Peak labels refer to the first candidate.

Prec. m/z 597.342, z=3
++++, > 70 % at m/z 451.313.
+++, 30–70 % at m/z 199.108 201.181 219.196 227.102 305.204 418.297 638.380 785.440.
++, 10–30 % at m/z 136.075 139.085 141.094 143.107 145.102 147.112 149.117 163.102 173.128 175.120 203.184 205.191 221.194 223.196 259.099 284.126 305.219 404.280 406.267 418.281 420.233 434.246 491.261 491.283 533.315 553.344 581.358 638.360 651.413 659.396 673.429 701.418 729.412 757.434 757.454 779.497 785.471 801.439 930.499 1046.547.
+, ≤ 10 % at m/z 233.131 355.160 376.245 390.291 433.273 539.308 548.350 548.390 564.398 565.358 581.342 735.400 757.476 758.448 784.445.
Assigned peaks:
mz,ion
451.313,y1
564.398,y2
779.497,y5
418.297,b1
581.358,b2
638.380,b3
785.440,b4
757.454,a4
355.160,int. PEGA
136.075,imm(Y)
Possible peptides:
* (+304.21)-LYGFPEGASLK(+304.21), very high, 99%
Formula: C70[13C]14H132N18[15N]2O22; Calculated monoisotopic mass: 1789.0235 Da; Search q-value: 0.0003; Taxon: Felis catus; Neutral mass: 1789.004 Da; Order not shown by the fragments: P5-E6, G7-S9

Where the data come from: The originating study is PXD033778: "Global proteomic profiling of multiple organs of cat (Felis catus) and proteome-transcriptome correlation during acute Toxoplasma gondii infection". Source species: Felis catus. Conditions of this sample: time: 7 days post-infection. Digestion of the proteins employed trypsin. These spectra were measured on TripleTOF 5600.